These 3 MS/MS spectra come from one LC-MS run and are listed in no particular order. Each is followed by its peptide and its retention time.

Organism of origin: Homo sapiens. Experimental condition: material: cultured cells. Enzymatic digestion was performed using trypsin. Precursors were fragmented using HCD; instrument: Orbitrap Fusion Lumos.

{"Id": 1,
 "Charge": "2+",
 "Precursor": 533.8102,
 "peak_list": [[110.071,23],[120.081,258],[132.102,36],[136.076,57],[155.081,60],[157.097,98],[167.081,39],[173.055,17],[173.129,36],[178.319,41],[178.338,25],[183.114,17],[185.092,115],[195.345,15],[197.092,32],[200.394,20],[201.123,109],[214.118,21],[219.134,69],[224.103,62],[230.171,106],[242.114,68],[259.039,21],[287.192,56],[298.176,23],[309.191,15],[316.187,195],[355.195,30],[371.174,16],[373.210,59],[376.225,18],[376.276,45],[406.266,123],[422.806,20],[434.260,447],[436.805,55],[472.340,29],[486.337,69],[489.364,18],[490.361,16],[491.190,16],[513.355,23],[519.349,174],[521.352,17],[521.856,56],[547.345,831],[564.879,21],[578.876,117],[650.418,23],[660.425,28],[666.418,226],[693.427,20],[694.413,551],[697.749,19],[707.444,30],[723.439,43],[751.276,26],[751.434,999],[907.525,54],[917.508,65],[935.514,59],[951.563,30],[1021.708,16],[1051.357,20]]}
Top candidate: (tmt)-GFLFGPSL (almost certain)
Peak identities: 120.081 [imm F]; 132.102 [y1]; 155.081 [int GP]; 157.097 [int PS-CO]; 167.081 [int PS-H2O]; 185.092 [int PS]; 201.123 [y2-H2O]; 219.134 [y2]; 224.103 [int GPS-H2O]; 230.171 [tag ion]; 242.114 [int GPS]; 287.192 [b1]; 298.176 [y3-H2O]; 316.187 [y3]; 355.195 [y4-H2O]; 373.210 [y4]; 406.266 [a2]; 434.260 [b2]; 519.349 [a3]; 547.345 [b3]; 666.418 [a4]; 694.413 [b4]; 723.439 [a5]; 751.434 [b5]; 907.525 [a7]; 917.508 [b7-H2O]; 935.514 [b7]
Recorded at 96.5 min

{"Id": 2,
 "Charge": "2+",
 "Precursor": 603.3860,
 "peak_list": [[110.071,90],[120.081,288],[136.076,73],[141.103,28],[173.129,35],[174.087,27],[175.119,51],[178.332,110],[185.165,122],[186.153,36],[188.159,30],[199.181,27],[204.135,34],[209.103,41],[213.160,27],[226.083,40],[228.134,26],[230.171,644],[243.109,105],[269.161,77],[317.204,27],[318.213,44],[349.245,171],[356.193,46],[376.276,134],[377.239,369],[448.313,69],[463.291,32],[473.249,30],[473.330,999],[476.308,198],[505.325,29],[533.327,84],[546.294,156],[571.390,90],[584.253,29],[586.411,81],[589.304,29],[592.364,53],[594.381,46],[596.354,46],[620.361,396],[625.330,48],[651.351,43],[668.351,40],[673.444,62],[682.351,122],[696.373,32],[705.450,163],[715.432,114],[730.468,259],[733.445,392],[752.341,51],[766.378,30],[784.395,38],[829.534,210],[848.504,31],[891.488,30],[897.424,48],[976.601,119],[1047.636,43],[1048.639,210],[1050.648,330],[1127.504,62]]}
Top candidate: (tmt)-FVGSIPK(tmt) (almost certain)
Peak identities: 120.081 [imm F]; 230.171 [tag ion]; 349.245 [a1]; 376.276 [y1]; 377.239 [b1]; 448.313 [a2]; 473.330 [y2]; 476.308 [b2]; 533.327 [b3]; 586.411 [y3]; 592.364 [a4]; 594.381 [prec-H2O++]; 620.361 [b4]; 673.444 [y4]; 705.450 [a5]; 715.432 [b5-H2O]; 730.468 [y5]; 733.445 [b5]; 829.534 [y6]
Recorded at 52.0 min

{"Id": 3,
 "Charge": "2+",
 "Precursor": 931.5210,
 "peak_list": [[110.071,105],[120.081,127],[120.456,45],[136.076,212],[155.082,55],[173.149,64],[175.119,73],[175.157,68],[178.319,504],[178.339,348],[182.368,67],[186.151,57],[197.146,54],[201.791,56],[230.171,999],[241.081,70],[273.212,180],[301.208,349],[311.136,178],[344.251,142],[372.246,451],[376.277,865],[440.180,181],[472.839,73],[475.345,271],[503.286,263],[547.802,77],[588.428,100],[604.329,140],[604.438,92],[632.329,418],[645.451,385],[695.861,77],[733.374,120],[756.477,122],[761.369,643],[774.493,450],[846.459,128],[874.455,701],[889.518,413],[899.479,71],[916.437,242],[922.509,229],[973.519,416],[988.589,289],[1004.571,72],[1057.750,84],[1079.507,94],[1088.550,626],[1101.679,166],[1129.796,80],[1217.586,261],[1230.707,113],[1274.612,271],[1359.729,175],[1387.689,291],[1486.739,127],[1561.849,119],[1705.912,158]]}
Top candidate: (tmt)-AAMEELVDEGLVK(tmt) (almost certain)
Peak identities: 230.171 [tag ion]; 273.212 [a1]; 301.208 [b1]; 344.251 [a2]; 372.246 [b2]; 376.277 [y1]; 475.345 [y2]; 503.286 [b3]; 588.428 [y3]; 604.329 [a4]; 632.329 [b4]; 645.451 [y4]; 733.374 [a5]; 756.477 [y5-H2O]; 761.369 [b5]; 774.493 [y5]; 846.459 [a6]; 874.455 [b6]; 889.518 [y6]; 922.509 [prec-H2O++]; 973.519 [b7]; 988.589 [y7]; 1088.550 [b8]; 1101.679 [y8]; 1217.586 [b9]; 1230.707 [y9]; 1274.612 [b10]; 1387.689 [b11]; 1561.849 [y12]
Recorded at 78.7 min